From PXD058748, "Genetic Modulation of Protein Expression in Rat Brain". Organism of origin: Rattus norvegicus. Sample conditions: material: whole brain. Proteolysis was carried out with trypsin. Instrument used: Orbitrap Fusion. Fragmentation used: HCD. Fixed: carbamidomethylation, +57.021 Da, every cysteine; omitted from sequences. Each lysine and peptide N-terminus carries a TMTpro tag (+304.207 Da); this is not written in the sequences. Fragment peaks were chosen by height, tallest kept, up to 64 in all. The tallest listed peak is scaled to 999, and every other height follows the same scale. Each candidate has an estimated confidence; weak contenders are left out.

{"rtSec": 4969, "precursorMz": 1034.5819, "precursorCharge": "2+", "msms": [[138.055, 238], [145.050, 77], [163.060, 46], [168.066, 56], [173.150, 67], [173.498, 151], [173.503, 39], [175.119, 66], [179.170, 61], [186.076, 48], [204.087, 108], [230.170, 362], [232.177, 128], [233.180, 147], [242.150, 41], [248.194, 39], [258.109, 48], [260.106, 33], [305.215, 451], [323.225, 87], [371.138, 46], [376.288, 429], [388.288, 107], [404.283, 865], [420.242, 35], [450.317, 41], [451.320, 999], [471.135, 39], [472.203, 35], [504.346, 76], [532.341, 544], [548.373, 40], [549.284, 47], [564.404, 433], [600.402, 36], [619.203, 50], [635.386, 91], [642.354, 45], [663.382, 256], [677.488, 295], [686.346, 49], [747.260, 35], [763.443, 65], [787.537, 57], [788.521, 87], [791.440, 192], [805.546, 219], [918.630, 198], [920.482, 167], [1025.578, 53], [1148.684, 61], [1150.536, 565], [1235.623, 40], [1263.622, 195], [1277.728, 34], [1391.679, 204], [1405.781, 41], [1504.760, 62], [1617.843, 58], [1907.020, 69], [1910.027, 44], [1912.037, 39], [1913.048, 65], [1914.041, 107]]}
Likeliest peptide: VQMQEDDIQLLK - confident
Elemental formula: C78[13C]14H156N18[15N]4O28S | Bonds covered: 10 of 11 | Source protein: Echinoderm microtubule-associated protein-like 1 (Eml1, Q4V8C3) | Location: 45-56 | Residues the ladder does not order: none
Explained peaks: 451.320 y1, 564.404 y2, 677.488 y3, 805.546 y4, 918.630 y5, 1148.684 y7, 1277.728 y8, 1405.781 y9, 404.283 b1, 532.341 b2, 663.382 b3, 791.440 b4, 920.482 b5, 1150.536 b7, 1263.622 b8, 1391.679 b9, 1504.760 b10, 1617.843 b11, 787.537 y4-H2O, 788.521 y4-NH3, 376.288 a1, 504.346 a2, 635.386 a3, 763.443 a4, 1235.623 a8, 1025.578 parent-H2O^2, 242.150 int. IQ, 258.109 int. QE, 260.106 int. QM, 472.203 int. DDIQ, 305.215 whole tag